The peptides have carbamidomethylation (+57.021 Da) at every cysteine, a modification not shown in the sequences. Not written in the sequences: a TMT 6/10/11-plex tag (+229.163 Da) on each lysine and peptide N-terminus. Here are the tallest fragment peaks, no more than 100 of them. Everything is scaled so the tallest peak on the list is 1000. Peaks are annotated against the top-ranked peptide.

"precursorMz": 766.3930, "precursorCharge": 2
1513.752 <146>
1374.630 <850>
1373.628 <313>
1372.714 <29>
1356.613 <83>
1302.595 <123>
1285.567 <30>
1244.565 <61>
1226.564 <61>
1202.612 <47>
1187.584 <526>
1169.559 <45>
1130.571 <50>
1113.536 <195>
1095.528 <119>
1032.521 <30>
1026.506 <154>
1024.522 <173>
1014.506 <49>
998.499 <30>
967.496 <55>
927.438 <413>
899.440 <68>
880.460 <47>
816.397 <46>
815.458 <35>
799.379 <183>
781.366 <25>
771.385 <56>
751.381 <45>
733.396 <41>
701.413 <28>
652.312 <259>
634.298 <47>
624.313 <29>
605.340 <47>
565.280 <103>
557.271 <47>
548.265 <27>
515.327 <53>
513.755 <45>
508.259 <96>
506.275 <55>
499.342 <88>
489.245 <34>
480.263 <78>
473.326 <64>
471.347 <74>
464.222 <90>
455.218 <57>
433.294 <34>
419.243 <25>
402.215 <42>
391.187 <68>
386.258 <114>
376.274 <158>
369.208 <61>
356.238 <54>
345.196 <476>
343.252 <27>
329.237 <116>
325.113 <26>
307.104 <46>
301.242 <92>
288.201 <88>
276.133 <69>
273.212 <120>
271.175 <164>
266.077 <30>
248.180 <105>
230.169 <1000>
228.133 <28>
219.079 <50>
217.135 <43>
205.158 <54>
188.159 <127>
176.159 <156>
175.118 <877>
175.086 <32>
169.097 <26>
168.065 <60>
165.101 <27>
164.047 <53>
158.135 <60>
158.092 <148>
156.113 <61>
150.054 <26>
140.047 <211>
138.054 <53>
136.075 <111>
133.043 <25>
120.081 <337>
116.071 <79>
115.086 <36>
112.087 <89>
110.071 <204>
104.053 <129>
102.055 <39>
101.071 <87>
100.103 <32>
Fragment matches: 175.118 -> y1 +R; 288.201 -> y2 +L; 419.243 -> y3 +M; 506.275 -> y4 +S; 605.340 -> y5 +V; 733.396 -> y6 +Q; 880.460 -> y7 +F; 967.496 -> y8 +S; 1024.522 -> y9 +G; 1187.584 -> y10 +Y; 345.196 -> b1 +D; 508.259 -> b2 +Y; 565.280 -> b3 +G; 652.312 -> b4 +S; 799.379 -> b5 +F; 927.438 -> b6 +Q; 1026.506 -> b7 +V; 1113.536 -> b8 +S; 158.092 -> y1-17; 271.175 -> y2-17; 402.215 -> y3-17; 489.245 -> y4-17; 634.298 -> b4-18; 781.366 -> b5-18; 1095.528 -> b8-18; 1226.564 -> b9-18; 480.263 -> a2; 624.313 -> a4; 771.385 -> a5; 899.440 -> a6; 219.079 -> internal SM; 228.133 -> internal QV; 276.133 -> internal FQ; 101.071 -> imm. Q; 104.053 -> imm. M; 112.087 -> imm. R-17; 120.081 -> imm. F; 136.075 -> imm. Y; 230.169 -> intact tag
Peptide call: DYGSFQVSMLR (very strong, 99%)
Modified residues: only the fixed ones | Chemical formula: C65[13C]4H107N16[15N]O20S | Theoretical neutral mass: 1530.7704 Da | Mass error: +0.7 ppm | Explained intensity: 57% | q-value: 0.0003 | Protein: G-protein coupled receptors family 1 profile domain-containing protein (NEMVEDRAFT_v1g205757, A7S2G0) | Residues: 26-36 | Taxon: Nematostella vectensis

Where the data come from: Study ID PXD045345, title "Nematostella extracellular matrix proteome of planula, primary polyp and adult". The material is from Nematostella vectensis. Recorded for this sample: material: decellularized mesoglea (extracellular matrix). Digestion: trypsin. The peptides were measured on Q Exactive.